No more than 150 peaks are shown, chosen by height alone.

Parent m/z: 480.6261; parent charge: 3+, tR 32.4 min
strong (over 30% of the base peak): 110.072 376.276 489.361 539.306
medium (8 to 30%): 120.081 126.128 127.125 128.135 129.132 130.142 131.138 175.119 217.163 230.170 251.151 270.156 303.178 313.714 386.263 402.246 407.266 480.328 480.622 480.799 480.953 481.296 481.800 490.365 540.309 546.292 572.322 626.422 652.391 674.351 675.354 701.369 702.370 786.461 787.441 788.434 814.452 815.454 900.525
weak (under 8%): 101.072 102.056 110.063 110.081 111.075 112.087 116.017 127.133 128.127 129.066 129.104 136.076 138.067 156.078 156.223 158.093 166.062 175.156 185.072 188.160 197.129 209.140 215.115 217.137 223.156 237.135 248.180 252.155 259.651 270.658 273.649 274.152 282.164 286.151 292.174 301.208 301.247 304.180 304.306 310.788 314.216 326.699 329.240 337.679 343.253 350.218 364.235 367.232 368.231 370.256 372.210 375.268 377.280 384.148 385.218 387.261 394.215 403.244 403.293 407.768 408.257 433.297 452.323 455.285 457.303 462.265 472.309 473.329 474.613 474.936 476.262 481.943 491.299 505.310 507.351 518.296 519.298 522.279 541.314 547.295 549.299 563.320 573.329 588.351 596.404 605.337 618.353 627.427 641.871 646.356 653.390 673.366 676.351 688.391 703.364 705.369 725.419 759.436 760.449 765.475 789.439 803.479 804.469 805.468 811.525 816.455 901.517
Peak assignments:
mz,ion
376.28,y1 +K(+229.16)
489.36,y2 +L
626.42,y3 +H
313.71,y3++
370.26,y4++ +L
329.24,b1 +(+229.16)-V
457.30,b2 +Q
572.32,b3 +D
701.37,b4 +E
814.45,b5 +L
476.26,b6++ +H
301.25,a1
786.46,a5
364.24,internal-LHL
101.07,immonium Q
102.06,immonium E
110.07,immonium H
230.17,cleaved tag
126.13,tag reporter
127.13,tag reporter
127.13,tag reporter
128.13,tag reporter
128.14,tag reporter
129.13,tag reporter
130.14,tag reporter
131.14,tag reporter
111.08,immonium H 13C
314.22,y3++ 13C
377.28,y1 13C
490.37,y2 13C
573.33,b3 13C
627.43,y3 13C
702.37,b4 13C
815.45,b5 13C
816.46,b5 13C2
Matches:
1) (+229.16)-VQDELHLK(+229.16) (0.99)
Chemical formula: C59[13C]8H112N14[15N]2O18 | Monoisotopic mass: 1438.8550 Da | Precursor mass error: +1.0 ppm | Matched intensity: 45% | Bonds covered: 7 of 7 | Organism: Rattus norvegicus | Observed mass: 1438.856 Da

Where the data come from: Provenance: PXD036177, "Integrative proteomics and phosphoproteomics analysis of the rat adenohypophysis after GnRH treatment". The sample comes from Rattus norvegicus. Proteins were subjected to digestion with trypsin. Instrument = Q Exactive HF; fragmentation = HCD.